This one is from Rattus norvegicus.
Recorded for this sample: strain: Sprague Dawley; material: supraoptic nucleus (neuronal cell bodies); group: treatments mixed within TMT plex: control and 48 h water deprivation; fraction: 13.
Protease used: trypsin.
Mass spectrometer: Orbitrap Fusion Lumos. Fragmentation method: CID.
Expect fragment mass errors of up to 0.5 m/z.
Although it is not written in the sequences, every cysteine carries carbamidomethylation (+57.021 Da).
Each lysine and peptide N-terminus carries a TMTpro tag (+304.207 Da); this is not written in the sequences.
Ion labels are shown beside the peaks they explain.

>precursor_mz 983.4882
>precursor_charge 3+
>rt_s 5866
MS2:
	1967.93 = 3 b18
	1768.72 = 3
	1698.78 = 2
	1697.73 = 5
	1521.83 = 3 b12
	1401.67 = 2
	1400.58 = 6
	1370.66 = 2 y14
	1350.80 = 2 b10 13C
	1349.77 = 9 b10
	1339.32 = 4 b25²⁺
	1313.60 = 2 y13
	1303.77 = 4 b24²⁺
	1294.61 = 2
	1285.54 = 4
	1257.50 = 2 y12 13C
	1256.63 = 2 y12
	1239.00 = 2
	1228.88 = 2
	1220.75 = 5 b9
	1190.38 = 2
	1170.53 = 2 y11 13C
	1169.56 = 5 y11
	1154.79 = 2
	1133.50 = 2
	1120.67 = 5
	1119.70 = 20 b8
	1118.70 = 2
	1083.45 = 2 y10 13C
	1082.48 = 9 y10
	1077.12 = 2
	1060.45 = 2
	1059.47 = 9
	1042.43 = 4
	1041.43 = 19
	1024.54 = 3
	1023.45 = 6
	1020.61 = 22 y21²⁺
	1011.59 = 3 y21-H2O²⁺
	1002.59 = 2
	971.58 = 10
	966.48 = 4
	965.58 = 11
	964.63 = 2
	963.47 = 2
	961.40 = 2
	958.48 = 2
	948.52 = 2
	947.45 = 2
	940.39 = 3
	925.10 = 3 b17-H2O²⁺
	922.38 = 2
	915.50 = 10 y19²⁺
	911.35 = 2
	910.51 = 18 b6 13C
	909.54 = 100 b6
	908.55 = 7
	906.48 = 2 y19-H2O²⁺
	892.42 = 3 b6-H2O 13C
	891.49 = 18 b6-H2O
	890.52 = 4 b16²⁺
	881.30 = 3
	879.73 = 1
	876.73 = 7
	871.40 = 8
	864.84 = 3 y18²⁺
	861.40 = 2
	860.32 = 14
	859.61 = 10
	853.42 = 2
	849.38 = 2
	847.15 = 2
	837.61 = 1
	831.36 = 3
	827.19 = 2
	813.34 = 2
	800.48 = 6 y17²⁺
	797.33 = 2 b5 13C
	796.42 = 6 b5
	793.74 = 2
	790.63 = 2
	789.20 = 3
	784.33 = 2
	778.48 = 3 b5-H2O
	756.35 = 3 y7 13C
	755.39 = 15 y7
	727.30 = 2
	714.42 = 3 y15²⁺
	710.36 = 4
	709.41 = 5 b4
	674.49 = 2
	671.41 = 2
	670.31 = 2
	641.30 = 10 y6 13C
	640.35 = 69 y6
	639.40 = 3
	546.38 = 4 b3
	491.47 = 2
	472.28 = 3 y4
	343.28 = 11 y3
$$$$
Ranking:
* GAIYSIPITEDGGGGSSTPEDPAEAPR | 99%
Modifications: only the fixed ones; Molecular formula: C120[13C]7H199N31[15N]2O47; Calculated monoisotopic mass: 2947.4372 Da; Precursor error: +1.9 ppm; Explained intensity: 64%; Backbone bonds with an ion: 19 of 26; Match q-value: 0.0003; Observed mass: 2947.443 Da; Stretches of unproven order: G1-I3, P7-I8, D11-G12, P19-E20, P22-A23, P26-R27